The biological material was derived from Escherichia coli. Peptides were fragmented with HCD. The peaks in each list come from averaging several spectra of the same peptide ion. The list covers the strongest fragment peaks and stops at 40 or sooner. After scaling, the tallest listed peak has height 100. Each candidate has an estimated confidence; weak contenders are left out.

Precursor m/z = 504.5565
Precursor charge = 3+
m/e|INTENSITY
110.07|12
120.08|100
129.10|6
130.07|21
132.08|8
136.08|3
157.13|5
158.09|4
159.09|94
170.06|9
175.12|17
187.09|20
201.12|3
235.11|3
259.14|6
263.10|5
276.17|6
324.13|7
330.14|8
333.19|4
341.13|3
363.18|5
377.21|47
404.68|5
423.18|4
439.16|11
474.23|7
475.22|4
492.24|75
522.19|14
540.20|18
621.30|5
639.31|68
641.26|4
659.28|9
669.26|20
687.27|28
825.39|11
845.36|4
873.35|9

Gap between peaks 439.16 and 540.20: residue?
Here the gap is 101.04, a match for threonine (T) with its residue mass of 101.05.

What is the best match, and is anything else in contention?
ADHDTFWFDTTR
Confidence: almost certain

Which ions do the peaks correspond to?
175.12 is y1; 276.17 is y2; 377.21 is y3; 492.24 is y4; 639.31 is y5; 825.39 is y6; 324.13 is b3; 439.16 is b4; 540.20 is b5; 687.27 is b6; 873.35 is b7; 158.09 is y1-NH3; 259.14 is y2-NH3; 474.23 is y4-H2O; 475.22 is y4-NH3; 621.30 is y5-H2O; 404.68 is y6-NH3^2; 522.19 is b5-H2O; 659.28 is a6; 845.36 is a7; 235.11 is FD-CO internal; 263.10 is FD internal; 110.07 is imm H; 120.08 is imm F; 159.09 is imm W

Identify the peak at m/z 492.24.
The m/z 492.24 peak is y4, meaning the last 4 residues (DTTR), charge 1+.

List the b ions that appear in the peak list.
b3, b4, b5, b6 and b7.

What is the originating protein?
Phenylalanine--tRNA ligase alpha subunit (pheS, P08312), residues 153 to 164.